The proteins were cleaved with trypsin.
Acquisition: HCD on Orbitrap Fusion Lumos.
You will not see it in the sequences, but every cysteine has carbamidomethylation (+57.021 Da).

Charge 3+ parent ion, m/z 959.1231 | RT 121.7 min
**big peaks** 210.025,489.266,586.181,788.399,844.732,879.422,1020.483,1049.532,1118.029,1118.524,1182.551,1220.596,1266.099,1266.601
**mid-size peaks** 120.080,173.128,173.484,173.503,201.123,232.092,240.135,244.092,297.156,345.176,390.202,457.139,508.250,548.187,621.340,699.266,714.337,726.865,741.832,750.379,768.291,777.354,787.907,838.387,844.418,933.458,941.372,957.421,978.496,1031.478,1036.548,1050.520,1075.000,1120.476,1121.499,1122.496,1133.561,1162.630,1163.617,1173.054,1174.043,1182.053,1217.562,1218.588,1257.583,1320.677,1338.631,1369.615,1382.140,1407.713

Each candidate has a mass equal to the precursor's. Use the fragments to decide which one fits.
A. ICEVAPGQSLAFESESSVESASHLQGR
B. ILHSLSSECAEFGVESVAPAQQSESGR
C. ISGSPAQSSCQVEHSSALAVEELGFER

C

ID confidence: 0.99
Matched peaks: 508.250 is y4, 621.340 is y5, 750.379 is y6, 879.422 is y7, 978.496 is y8, 1049.532 is y9, 1162.630 is y10, 1320.677 is y12, 1407.713 is y13, 1118.029 is y20^2, 1182.053 is y21^2, 1217.562 is y22^2, 1266.099 is y23^2, 201.123 is b2, 345.176 is b4, 1173.054 is y21-H2O^2, 1257.583 is y23-NH3^2, 240.135 is b3-H2O, 957.421 is b10-H2O, 173.128 is a2, 232.092 is int. SGS, 297.156 is int. PAQ, 120.080 is immonium F, 1118.524 is y20^2 iso1, 1182.551 is y21^2 iso1, 1266.601 is y23^2 iso1